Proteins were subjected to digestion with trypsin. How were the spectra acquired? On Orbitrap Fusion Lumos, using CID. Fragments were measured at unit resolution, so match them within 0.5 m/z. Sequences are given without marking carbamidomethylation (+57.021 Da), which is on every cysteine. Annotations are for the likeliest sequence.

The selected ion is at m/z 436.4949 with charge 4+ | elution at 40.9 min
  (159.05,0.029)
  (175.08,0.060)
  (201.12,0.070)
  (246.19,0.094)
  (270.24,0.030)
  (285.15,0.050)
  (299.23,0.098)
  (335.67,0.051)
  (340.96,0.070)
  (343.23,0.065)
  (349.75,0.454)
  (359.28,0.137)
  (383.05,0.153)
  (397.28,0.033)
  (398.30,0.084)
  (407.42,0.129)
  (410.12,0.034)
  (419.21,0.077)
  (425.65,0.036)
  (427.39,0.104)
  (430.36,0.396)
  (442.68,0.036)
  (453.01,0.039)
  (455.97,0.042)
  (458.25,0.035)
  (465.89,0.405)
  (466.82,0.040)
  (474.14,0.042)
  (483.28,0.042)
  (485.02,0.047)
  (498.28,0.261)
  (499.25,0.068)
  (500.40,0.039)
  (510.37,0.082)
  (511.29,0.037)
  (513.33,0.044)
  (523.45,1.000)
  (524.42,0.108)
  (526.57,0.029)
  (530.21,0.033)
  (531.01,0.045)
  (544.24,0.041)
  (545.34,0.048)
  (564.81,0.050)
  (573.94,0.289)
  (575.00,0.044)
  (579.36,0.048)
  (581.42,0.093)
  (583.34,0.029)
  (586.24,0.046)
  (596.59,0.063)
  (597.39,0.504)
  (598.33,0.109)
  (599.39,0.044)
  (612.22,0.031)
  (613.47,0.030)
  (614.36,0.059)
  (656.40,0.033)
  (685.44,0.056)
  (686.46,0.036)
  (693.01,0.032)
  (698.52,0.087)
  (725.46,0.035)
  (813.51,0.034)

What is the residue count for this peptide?
15 residues in total.

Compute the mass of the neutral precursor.
1741.950 Da; that is (m/z − 1.00728) times 4.

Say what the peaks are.
523.45,y(9)++
597.39,b(5)
349.75,b(6)++
465.89,y(8)++
430.36,y(7)++
573.94,y(10)++
498.28,b(4)
383.05,y(10)+++
359.28,y(3)
407.42,b(7)++
598.33,b(5) 13C
299.23,b(5)++
246.19,y(2)
698.52,b(6)
398.30,b(7)-H2O++
499.25,b(4) 13C
175.08,y(1)
545.34,y(4)
579.36,b(5)-H2O
813.51,b(7)
656.40,y(5)-H2O
693.01,b(12)++
270.24,b(2)
159.05,imm. W

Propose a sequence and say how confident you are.
IRVEVTDAGKEWLAR (0.99)

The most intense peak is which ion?
m/z 523.45 is due to y(9)++, that is, the last 9 residues (DAGKEWLAR), charge 2+.

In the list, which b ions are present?
b2, b4, b5, b6, b7 and b12.

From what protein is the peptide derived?
Chaperone protein ClpB (clpB, U1FBN0), residues 790 to 804.